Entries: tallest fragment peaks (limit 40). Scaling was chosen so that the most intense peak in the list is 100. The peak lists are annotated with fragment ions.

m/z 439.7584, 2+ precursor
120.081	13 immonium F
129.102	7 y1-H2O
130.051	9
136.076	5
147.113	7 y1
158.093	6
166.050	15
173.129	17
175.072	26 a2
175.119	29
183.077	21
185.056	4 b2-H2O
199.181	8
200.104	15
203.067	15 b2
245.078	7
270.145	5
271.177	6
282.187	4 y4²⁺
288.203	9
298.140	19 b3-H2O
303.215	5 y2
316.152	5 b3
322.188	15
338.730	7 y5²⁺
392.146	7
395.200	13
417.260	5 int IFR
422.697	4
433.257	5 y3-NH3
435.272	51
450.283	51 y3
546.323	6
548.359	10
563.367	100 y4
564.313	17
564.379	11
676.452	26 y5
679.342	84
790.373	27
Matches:
* DSIIFRK (0.99)
PTMs: none; Chemical formula: C40H67N11O11; Error: +0.1 ppm; Explained intensity: 43%; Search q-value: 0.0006; Observed mass: 877.502 Da

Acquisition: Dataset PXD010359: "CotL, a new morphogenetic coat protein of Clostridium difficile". Source organism: Clostridioides difficile 630. The sample: strain: 630; material: spores; extract: total spore proteins, urea 8 M. Protein digestion was performed with trypsin. Recorded with HCD fragmentation (instrument: Q Exactive HF).